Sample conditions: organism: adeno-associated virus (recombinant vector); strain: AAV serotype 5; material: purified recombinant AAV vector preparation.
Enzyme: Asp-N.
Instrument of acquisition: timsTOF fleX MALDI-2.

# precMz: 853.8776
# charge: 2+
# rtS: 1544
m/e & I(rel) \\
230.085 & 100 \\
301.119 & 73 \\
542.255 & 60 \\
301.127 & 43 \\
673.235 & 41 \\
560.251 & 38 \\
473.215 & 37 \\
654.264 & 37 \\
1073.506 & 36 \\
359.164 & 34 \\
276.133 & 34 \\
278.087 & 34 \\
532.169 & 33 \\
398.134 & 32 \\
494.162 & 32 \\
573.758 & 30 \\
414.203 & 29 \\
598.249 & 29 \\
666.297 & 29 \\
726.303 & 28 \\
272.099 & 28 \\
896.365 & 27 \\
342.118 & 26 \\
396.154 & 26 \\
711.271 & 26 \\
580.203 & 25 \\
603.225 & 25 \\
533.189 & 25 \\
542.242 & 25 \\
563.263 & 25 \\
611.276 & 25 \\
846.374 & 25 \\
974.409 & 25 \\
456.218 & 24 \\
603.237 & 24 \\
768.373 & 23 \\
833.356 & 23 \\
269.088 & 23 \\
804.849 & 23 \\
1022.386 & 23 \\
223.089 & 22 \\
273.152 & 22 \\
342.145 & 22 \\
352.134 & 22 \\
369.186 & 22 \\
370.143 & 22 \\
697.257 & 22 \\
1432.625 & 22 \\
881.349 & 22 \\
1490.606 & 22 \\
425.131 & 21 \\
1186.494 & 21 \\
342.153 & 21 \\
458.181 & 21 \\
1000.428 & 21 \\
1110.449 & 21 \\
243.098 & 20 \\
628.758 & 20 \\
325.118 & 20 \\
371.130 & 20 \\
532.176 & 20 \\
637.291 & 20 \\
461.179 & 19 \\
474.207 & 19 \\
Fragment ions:
301.119  b3+
414.203  b4+
542.255  b5+
563.263  y5+
611.276  b6-H2O+
Suggested sequence: DNALQSGNSQESVTEQ (prob. 90%)
Modifications: none
Calculated mass: 1705.7391 Da
Mass error: +0.9 ppm
Intensity explained: 12%
Bond coverage: 4 of 15
Measured neutral mass: 1705.741 Da